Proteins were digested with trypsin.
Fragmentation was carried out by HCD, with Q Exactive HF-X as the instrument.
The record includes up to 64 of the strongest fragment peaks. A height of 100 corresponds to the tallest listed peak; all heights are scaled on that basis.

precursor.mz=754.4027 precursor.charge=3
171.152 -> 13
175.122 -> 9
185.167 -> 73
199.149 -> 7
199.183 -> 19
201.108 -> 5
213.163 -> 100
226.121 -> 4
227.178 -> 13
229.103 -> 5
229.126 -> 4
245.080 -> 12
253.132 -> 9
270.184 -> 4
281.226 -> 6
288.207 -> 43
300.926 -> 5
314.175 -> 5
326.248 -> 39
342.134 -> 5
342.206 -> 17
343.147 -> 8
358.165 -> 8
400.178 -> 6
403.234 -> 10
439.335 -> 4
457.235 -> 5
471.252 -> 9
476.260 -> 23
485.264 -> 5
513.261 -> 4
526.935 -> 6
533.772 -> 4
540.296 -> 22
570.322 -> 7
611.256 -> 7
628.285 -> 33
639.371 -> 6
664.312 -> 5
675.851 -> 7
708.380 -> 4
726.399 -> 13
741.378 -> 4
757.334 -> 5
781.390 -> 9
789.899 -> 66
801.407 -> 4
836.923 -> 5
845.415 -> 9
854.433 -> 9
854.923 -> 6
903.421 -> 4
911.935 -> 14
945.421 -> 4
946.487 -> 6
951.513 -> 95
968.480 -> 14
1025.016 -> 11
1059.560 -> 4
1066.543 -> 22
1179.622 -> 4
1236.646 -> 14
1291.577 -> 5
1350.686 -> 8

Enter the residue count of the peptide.
Number of residues: 20.

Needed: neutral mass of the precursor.
Applying (m/z − 1.00728) × 3 yields 2260.186 Da.

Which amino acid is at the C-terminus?
Arginine (R)

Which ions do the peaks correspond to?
[(175.122, "y1"), (288.207, "y2"), (403.234, "y3"), (540.296, "y4"), (639.371, "y5"), (726.399, "y6"), (951.513, "y8"), (476.260, "y8++"), (1066.543, "y9"), (533.772, "y9++"), (1179.622, "y10"), (1236.646, "y11"), (1350.686, "y12"), (675.851, "y12++"), (741.378, "y13++"), (789.899, "y14++"), (911.935, "y16++"), (968.480, "y17++"), (1025.016, "y18++"), (213.163, "b2"), (326.248, "b3"), (439.335, "b4"), (781.390, "y14-NH3++"), (845.415, "y15-H2O++"), (903.421, "y16-NH3++"), (185.167, "a2"), (199.183, "internal-IL-CO"), (201.108, "internal-PM-CO"), (226.121, "internal-PQ"), (227.178, "internal-IL"), (229.103, "internal-PM"), (245.080, "internal-DE"), (342.134, "internal-DEP"), (342.206, "internal-ILD"), (343.147, "internal-PMN"), (358.165, "internal-LDE"), (471.252, "internal-ILDE"), (628.285, "internal-PMNGLD"), (664.312, "internal-PQSVHD")]

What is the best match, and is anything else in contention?
1. LVILDEPMNGLDPQSVHDLR (confidence 0.99)

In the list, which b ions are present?
b2, b3 and b4.

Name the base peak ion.
m/z 213.163, ion b2, the first 2 residues (LV), charge 1+.